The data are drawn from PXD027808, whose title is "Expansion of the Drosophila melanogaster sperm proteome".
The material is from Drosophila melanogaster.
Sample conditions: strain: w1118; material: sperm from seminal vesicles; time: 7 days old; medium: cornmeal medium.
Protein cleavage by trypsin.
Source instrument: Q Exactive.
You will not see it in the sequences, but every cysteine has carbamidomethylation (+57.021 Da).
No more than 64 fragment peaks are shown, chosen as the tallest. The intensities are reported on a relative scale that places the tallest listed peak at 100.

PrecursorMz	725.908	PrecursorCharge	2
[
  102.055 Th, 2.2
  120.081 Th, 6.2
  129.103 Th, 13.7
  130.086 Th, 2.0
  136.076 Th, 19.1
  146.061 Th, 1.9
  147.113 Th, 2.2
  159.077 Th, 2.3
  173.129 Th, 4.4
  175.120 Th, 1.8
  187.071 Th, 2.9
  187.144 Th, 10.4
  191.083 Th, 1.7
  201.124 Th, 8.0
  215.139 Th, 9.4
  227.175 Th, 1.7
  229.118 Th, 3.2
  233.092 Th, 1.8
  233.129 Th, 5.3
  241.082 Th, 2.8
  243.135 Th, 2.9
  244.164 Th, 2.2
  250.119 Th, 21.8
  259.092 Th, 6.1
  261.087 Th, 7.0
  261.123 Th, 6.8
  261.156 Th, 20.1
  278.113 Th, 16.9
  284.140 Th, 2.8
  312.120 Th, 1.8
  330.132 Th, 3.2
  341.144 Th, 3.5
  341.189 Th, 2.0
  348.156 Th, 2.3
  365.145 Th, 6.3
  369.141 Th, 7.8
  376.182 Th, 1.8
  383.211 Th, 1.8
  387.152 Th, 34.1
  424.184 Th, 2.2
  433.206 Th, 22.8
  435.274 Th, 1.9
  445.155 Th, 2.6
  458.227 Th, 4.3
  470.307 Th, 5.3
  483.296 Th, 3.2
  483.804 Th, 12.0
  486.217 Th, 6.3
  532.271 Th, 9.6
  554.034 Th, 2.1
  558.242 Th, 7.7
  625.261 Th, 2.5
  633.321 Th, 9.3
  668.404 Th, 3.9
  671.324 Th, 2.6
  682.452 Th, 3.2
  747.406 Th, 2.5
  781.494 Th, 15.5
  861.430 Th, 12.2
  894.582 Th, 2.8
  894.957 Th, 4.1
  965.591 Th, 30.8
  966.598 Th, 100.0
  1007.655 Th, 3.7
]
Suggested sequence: (+42.01)-TDAGVPWVLPVVR - 85%
PTMs: acetylation on the N-terminus; Theoretical neutral mass: 1449.7980 Da; Intensity explained: 21%; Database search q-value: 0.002; Taxon: Drosophila melanogaster; Residues the ladder does not order: T1-D2, P6-W7, V8-L9, P10-V12
Ion assignments: 175.120 y1 | 241.082 b2-H2O | 259.092 b2 | 312.120 b3-H2O | 330.132 b3 | 369.141 b4-H2O | 387.152 b4 | 458.227 a5 | 470.307 y4 | 483.296 y8 2+ | 486.217 b5 | 682.452 y6 | 965.591 y8